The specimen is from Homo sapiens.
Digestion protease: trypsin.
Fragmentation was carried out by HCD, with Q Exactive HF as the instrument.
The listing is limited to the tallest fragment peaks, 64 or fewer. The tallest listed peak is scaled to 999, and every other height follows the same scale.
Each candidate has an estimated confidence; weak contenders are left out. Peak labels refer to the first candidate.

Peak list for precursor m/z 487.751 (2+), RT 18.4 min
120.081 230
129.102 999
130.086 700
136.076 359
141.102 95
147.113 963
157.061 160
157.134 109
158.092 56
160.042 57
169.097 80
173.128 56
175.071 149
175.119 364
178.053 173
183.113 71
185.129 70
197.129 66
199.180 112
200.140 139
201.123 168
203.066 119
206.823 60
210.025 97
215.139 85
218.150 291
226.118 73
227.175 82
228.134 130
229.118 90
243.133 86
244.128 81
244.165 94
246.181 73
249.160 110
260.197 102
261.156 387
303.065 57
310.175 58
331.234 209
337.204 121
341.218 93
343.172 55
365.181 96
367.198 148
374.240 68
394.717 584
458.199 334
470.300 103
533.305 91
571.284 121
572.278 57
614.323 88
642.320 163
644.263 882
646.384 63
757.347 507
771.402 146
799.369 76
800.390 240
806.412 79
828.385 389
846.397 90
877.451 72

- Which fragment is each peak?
  147.113 y1 +K
218.150 y2 +A
846.397 y8
244.128 b2 +KD
642.320 b6
757.347 b7 +D
828.385 b8 +A
129.102 y1-18
130.086 y1-17
200.140 y2-18
201.123 y2-17
571.284 y5-18
226.118 b2-18
614.323 a6
800.390 a8

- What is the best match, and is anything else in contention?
  KDAAQQDAK
Confidence in the match: 99%

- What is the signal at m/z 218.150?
  m/z 218.150 is identified as y2, representing the last 2 residues (AK), charge 1+.

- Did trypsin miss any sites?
  Missed after K1; count 1.